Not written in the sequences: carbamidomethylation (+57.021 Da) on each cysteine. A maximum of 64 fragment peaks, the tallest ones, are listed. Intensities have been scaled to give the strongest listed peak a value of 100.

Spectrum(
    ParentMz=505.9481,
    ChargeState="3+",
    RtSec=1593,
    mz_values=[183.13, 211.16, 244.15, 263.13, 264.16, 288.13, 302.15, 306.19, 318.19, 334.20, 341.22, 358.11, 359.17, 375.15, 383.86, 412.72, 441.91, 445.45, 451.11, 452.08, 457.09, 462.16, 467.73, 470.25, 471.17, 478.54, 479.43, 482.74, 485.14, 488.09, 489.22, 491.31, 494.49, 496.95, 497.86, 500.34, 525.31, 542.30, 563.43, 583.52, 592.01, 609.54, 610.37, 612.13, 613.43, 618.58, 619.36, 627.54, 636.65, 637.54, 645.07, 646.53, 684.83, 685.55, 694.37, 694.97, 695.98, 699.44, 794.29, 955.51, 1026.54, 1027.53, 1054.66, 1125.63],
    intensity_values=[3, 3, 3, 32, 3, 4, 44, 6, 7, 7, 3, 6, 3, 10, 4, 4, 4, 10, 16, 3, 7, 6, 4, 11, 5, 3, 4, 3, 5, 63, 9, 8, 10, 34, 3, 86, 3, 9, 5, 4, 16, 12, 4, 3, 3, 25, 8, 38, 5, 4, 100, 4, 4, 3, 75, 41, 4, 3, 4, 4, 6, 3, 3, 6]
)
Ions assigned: 263.13 is y2 +PF | 334.20 is y3 +A | 462.16 is y4 +K | 488.09 is y8^2 | 609.54 is y10^2 +QD | 645.07 is y11^2 +A | 694.37 is y12^2 +V | 542.30 is b5 | 470.25 is b8^2 +QLR | 1054.66 is b9 +D | 592.01 is b10^2 +K | 627.54 is b11^2 +A | 451.11 is b12^3 +P | 211.16 is b2-NH3 | 525.31 is b5-NH3 | 618.58 is b11-H2O^2 | 500.34 is precursor-H2O^3
First choice: KVAQDQLRDKAPF - 99%
Modifications: none; Chemical formula: C67H110N20O20; Share of listed intensity explained: 61%; Protein match: Mannosyl-oligosaccharide 1,2-alpha-mannosidase IA (MAN1A1, P33908); Precursor neutral mass: 1514.822 Da; Residues whose order the peaks leave open: Q4-D5, Q6-R8

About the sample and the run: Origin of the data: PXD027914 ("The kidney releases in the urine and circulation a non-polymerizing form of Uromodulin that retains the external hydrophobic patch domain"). Organism: Homo sapiens. Recorded for this sample: method: Orbitrap Fusion Lumos, chymotrypsin digest, CID. Digestion protease: chymotrypsin. For these spectra the fragmentation method was CID. Low-resolution MS/MS; allow 0.5 m/z on fragment masses.